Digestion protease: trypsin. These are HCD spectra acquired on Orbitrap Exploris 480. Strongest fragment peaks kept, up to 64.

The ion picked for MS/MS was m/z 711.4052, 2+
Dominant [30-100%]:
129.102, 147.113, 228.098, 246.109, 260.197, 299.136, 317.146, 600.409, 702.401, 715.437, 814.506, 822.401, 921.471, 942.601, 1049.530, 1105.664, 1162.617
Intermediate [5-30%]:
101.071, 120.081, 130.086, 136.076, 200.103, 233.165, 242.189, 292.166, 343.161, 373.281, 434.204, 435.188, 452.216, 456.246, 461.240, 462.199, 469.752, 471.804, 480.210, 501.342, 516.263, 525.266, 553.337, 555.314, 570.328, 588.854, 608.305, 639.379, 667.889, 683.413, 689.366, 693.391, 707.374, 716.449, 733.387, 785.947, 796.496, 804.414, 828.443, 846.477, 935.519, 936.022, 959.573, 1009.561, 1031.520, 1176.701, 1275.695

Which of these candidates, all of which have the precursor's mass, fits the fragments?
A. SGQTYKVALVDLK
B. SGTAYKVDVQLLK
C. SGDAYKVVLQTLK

B = SGTAYKVDVQLLK.

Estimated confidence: 0.99
Fragment assignments: 101.071: Imm-Q, 129.102: y1-H2O, 130.086: y1-NH3, 136.076: Imm-Y, 147.113: y1, 228.098: b3-H2O, 242.189: y2-H2O, 246.109: b3, 260.197: y2, 292.166: internal YK, 299.136: b4-H2O, 317.146: b4, 343.161: internal DVQ, 373.281: y3, 452.216: a5, 456.246: internal DVQL, 461.240: b9++, 462.199: b5-H2O, 471.804: y8++, 480.210: b5, 501.342: y4, 516.263: b10-H2O++, 525.266: b10++, 553.337: y9++, 588.854: y10++, 600.409: y5, 608.305: b6, 639.379: y11++, 667.889: y12++, 689.366: b7-H2O, 702.401: precursor-H2O++, 707.374: b7, 715.437: y6, 796.496: y7-H2O, 814.506: y7, 822.401: b8, 921.471: b9, 942.601: y8, 1031.520: b10-H2O, 1049.530: b10, 1105.664: y9, 1162.617: b11, 1176.701: y10, 1275.695: b12